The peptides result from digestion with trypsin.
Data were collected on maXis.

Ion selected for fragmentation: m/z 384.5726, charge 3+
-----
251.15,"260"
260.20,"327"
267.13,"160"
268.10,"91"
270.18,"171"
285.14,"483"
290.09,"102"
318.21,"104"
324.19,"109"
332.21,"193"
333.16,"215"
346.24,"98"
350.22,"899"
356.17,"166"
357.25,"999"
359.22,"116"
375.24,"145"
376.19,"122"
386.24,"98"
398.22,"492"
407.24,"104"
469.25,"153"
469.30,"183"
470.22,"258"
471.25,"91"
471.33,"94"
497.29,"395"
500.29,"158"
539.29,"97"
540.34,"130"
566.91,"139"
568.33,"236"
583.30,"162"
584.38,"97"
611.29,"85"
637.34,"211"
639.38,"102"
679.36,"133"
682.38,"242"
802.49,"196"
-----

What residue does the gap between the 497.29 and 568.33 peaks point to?
The match is alanine (A): gap 71.04, residue mass 71.04.

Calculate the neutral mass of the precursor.
1150.696 Da = 3 × (m/z − 1.00728).

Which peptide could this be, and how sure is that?
VLHFANLPIK (prob. 0.99)

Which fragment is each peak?
* 251.15 = int. LH
* 260.20 = y2+
* 285.14 = int. HF
* 332.21 = b3-H2O+
* 333.16 = int. FAN
* 350.22 = b3+
* 356.17 = int. HFA
* 357.25 = y3+
* 398.22 = b7++
* 469.30 = a4+
* 470.22 = int. HFAN
* 497.29 = b4+
* 568.33 = b5+
* 584.38 = y5+
* 682.38 = b6+
* 802.49 = y7+

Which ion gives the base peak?
m/z 357.25 is assigned as y3+, that is, the last 3 residues (PIK), charge 1+.